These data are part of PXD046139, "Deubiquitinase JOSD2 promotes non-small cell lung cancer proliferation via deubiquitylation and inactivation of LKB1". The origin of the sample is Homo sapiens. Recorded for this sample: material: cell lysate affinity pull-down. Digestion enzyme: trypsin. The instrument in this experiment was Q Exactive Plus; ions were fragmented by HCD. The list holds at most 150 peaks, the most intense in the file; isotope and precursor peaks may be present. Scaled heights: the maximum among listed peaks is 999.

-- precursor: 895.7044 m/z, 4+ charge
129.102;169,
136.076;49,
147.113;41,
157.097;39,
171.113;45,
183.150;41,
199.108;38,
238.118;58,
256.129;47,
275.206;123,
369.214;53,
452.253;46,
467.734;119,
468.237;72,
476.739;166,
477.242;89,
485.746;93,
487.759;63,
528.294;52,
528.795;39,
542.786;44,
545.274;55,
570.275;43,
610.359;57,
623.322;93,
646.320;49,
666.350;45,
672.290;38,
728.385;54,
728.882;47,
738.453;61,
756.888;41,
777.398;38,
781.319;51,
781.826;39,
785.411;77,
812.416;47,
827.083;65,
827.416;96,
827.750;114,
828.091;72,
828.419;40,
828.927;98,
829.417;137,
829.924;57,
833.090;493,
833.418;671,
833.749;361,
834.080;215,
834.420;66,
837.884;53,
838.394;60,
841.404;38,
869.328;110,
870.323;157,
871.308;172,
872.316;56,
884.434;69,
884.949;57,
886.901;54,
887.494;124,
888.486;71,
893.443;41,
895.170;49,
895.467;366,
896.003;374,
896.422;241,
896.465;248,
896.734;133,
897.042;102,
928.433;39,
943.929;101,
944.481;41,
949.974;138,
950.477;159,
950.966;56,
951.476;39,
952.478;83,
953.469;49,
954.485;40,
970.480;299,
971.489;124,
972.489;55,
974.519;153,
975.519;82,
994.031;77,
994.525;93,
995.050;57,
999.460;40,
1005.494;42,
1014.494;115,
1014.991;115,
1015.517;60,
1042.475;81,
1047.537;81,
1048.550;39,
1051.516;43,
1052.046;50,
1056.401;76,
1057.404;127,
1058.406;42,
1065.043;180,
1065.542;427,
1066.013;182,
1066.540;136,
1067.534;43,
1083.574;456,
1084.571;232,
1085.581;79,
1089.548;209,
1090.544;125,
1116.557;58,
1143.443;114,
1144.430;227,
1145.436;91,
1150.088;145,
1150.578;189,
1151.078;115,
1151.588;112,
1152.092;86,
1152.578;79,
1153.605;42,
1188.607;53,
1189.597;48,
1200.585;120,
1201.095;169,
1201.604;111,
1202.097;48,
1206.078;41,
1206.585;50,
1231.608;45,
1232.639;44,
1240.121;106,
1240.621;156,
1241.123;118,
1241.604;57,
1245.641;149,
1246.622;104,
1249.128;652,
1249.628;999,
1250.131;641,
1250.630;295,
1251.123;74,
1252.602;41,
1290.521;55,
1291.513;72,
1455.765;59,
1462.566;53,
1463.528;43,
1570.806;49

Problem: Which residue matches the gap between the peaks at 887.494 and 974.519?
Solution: The peaks are 87.025 apart, matching serine (S) with residue mass 87.032.

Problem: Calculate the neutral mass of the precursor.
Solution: It comes to 3578.788 Da, via (m/z − 1.00728) × 4.

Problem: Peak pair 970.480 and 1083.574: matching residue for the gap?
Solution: The separation is 113.094, consistent with leucine or isoleucine (L/I) at residue mass 113.084.

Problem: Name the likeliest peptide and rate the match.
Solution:
1. ESEKPLQTGLPTGLTENQSGGPLGVDSPSAELDKK	high

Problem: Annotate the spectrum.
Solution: 1249.628 [y25(2+) isotope], 833.418 [y25(3+) isotope], 1249.128 [y25(2+)], 1250.131 [y25(2+) 2nd isotope], 833.090 [y25(3+)], 1083.574 [b10], 1065.542 [b10-18], 833.749 [y25(3+) 2nd isotope], 970.480 [b9], 1250.630 [y25(2+) 3rd isotope], 1084.571 [b10 isotope], 834.080 [y25(3+) 3rd isotope], 1089.548 [y10], 129.102 [y1-18], 1201.095 [y24(2+) isotope], 476.739 [b9-18(2+)], 950.477 [y19(2+) isotope], 1240.621 [y25-18(2+) isotope], 974.519 [y9], 1245.641 [y12], 1150.088 [y23(2+)], 949.974 [y19(2+)], 1066.540 [b10-18 isotope], 1090.544 [y10 isotope], 887.494 [y8], 971.489 [b9 isotope], 275.206 [y2], 1200.585 [y24(2+)], 1241.123 [y25-18(2+) 2nd isotope], 1014.494 [y20(2+)], 1014.991 [y20(2+) isotope], 1201.604 [y24(2+) 2nd isotope], 1240.121 [y25-18(2+)], 828.927 [y17(2+)], 623.322 [y12(2+)], 485.746 [b9(2+)], 477.242 [b9-18(2+) isotope], 952.478 [b9-18], 975.519 [y9 isotope], 1085.581 [b10 2nd isotope], 785.411 [y16(2+)], 884.434 [y18-17(2+)], 487.759 [y9(2+)], 1455.765 [y14], 238.118 [int. PTG-18], 610.359 [int. PLQTGL], 545.274 [y10(2+)], 972.489 [b9 2nd isotope], 728.385 [y14(2+)], 369.214 [int. TGLP], 1188.607 [y11], 953.469 [b9-17], 1202.097 [y24(2+) 3rd isotope], 256.129 [int. PTG], 728.882 [y14(2+) isotope], 812.416 [b7], 171.113 [int. GL], 666.350 [b6-18], 1005.494 [y20-18(2+)], 756.888 [y15(2+)], 147.113 [y1], 157.097 [int. GV], 199.108 [int. PT]

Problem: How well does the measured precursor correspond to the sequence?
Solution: Compared with the calculated m/z (895.7061), the error amounts to -1.9 ppm.

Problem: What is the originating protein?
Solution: Polyhomeotic-like protein 1 (PHC1, P78364), residues 760 to 794.

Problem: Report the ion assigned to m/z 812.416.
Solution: The signal at m/z 812.416 corresponds to b7, namely the first 7 residues (ESEKPLQ), charge 1+.